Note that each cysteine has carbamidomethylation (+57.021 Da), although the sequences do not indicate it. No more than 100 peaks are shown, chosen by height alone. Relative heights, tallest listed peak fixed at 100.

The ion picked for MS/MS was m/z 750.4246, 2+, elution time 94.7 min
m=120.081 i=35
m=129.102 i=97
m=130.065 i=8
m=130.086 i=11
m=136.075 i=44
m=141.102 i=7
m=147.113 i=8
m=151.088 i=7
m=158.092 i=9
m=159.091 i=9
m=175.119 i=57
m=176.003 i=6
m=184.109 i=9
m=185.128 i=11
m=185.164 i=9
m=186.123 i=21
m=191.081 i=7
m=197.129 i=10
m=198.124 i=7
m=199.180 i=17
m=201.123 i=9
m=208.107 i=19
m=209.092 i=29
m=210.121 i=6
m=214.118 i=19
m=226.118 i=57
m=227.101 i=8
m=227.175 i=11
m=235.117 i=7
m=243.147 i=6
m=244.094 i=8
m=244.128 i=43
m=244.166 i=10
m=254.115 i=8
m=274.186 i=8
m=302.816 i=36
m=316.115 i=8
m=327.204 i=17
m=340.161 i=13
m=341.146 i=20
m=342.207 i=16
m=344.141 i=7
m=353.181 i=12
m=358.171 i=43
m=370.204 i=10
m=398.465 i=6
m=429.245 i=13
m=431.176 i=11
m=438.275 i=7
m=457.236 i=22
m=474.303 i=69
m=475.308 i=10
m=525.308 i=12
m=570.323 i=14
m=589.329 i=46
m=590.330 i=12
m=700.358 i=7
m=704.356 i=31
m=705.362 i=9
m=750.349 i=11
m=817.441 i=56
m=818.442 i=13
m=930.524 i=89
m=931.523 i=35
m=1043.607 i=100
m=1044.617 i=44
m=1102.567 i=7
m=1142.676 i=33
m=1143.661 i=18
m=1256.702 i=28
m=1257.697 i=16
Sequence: DKNVLLIDDSIVR
Probability correct: 0.99
Also possible: nothing close
Modifications: none
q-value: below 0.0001
Protein match: Amidophosphoribosyltransferase (purF, B4EZF1)
Species: Proteus mirabilis
Peaks accounted for: 175.12 -> y1; 274.19 -> y2; 474.30 -> y4; 589.33 -> y5; 704.36 -> y6; 817.44 -> y7; 930.52 -> y8; 1043.61 -> y9; 1142.68 -> y10; 244.13 -> b2; 358.17 -> b3; 457.24 -> b4; 570.32 -> b5; 342.21 -> b6++; 158.09 -> y1-NH3; 226.12 -> b2-H2O; 227.10 -> b2-NH3; 340.16 -> b3-H2O; 341.15 -> b3-NH3; 429.25 -> a4; 186.12 -> NV-CO internal; 199.18 -> LL-CO internal; 201.12 -> SI internal; 214.12 -> NV internal; 227.18 -> LL internal; 243.15 -> KN internal; 327.20 -> NVL internal; 344.14 -> IDD internal; 431.18 -> IDDS internal; 475.31 -> y4 M+1; 590.33 -> y5 M+1; 705.36 -> y6 M+1; 818.44 -> y7 M+1; 931.52 -> y8 M+1; 1044.62 -> y9 M+1

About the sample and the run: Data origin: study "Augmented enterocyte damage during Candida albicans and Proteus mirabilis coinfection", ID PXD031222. The study's record names Candida albicans and Proteus mirabilis HI4320. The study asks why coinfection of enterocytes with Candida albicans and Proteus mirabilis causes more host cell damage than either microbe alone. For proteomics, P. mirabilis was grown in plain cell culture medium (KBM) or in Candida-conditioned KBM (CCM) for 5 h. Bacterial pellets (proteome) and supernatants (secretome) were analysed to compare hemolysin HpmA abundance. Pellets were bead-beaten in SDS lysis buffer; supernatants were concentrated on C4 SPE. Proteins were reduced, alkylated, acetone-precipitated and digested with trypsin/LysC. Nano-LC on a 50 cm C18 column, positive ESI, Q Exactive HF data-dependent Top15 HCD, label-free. Sample conditions: strain: HI4320; medium: KBM cell culture medium; treatment: none (unconditioned medium); time: 5 h. Protein cleavage by trypsin. Instrument: Q Exactive HF.